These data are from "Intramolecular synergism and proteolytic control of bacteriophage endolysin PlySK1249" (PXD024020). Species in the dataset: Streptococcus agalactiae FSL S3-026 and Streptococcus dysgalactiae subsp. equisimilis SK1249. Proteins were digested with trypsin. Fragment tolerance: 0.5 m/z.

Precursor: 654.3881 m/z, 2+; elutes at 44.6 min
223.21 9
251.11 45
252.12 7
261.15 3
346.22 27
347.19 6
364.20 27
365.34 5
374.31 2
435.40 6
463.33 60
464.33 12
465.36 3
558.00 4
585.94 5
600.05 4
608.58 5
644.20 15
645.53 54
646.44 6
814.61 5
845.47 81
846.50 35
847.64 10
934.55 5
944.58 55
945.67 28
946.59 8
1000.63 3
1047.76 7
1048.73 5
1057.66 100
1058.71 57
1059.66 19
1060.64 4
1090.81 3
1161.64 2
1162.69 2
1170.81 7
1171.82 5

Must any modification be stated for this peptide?
None.

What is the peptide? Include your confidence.
HLIVPTSSVINK
Posterior probability: 99%
Could also be: none found

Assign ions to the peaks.
ion	m/z
y(10)	1057.66
y(8)	845.47
b(4)	463.33
y(10) 13C	1058.71
y(9)	944.58
precursor-H2O++	645.53
b(2)	251.11
y(8) 13C	846.50
y(9) 13C	945.67
b(3)	364.20
b(3)-H2O	346.22
b(4) 13C	464.33
a(2)	223.21
b(10)	1047.76
y(11)	1170.81
a(4)	435.40
y(11)++	585.94
y(11) 13C	1171.82
b(3) 13C	365.34
b(10) 13C	1048.73
b(9)	934.55
y(2)	261.15
y(3)	374.31
b(11)	1161.64

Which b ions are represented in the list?
b2, b3, b4, b9, b10 and b11.

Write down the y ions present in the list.
y2, y3, y8, y9, y10 and y11.